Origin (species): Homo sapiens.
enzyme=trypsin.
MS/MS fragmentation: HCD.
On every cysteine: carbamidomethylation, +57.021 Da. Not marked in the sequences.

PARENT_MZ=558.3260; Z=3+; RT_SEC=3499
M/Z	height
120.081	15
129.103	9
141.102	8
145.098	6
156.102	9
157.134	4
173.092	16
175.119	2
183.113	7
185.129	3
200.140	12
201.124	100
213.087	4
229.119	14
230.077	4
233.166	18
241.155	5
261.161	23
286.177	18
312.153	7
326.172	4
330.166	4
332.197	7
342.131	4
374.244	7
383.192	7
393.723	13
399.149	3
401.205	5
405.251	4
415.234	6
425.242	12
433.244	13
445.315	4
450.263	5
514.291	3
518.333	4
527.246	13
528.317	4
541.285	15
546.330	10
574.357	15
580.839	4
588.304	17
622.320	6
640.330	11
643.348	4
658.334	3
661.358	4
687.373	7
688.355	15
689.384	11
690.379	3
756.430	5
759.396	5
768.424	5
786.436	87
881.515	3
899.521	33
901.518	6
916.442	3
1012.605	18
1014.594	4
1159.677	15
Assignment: N(deam)ITAIFILPDEGKLK
Match confidence: 99%
Runners-up: nothing close
Mods: deamidation on N1 | Formula: C78H129N17O23 | Precursor error: +6.8 ppm | Matched intensity: 76% | Bond coverage: 10 of 14 | Protein: Serpin A12 (SERPINA12, Q8IW75) | Protein positions: 267-281 | Protein's organism: Homo sapiens | Residues the ladder does not order: N1-I2, G12-K15
Marked peaks: 120.081 imm F, 129.103 y1-H2O, 145.098 int TA-CO, 157.134 int AI-CO, 173.092 int TA, 185.129 int AI, 201.124 a2, 213.087 int PD, 229.119 b2, 233.166 int IF-CO, 261.161 int IF, 286.177 int ITA, 312.153 b3-H2O, 326.172 int LPD, 330.166 b3, 332.197 int AIF, 342.131 int PDE, 374.244 int IFI, 383.192 b4-H2O, 393.723 y7++, 399.149 int PDEG, 401.205 b4, 433.244 int TAIF, 445.315 y4, 450.263 y8++, 514.291 b5, 527.246 int PDEGK, 574.357 y5, 640.330 int PDEGKL, 643.348 b6-H2O, 661.358 b6, 689.384 y6, 756.430 b7-H2O, 768.424 y7-H2O, 786.436 y7, 881.515 y8-H2O, 899.521 y8, 1012.605 y9, 1159.677 y10